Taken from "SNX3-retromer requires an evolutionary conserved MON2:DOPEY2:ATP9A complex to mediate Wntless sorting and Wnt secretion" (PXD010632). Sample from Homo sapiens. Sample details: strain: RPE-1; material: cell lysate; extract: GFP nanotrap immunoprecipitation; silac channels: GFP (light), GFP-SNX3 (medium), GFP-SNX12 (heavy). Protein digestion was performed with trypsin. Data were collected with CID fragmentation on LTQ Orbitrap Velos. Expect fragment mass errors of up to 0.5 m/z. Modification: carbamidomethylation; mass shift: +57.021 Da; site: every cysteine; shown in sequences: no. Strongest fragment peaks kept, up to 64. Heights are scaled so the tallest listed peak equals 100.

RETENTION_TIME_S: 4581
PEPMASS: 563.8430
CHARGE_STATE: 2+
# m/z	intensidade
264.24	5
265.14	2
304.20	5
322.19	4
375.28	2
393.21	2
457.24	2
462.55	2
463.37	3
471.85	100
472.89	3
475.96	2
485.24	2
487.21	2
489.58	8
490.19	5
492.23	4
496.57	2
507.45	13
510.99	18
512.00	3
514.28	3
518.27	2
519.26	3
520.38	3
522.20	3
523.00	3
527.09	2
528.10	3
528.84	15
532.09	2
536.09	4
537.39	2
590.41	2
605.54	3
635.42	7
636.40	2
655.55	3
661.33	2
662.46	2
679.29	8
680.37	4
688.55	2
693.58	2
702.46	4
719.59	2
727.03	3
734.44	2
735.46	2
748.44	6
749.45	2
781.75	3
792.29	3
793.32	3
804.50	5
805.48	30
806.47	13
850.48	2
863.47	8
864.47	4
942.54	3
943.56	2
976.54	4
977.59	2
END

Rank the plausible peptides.
1) LAHGLLEELK(+4) (very strong, 99%)

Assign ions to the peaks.
264.24 -> y2; 304.20 -> b3-H2O; 322.19 -> b3; 471.85 -> y8²⁺; 492.23 -> b5; 507.45 -> y9²⁺; 635.42 -> y5; 636.40 -> y5 iso1; 734.44 -> b7; 748.44 -> y6; 749.45 -> y6 iso1; 805.48 -> y7; 806.47 -> y7 iso1; 863.47 -> b8; 864.47 -> b8 iso1; 942.54 -> y8; 943.56 -> y8 iso1; 976.54 -> b9; 977.59 -> b9 iso1

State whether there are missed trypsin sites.
None were missed.

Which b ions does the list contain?
b3, b5, b7, b8 and b9.

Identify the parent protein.
Stalled ribosome sensor GCN1 (GCN1, Q92616), residues 600 to 609.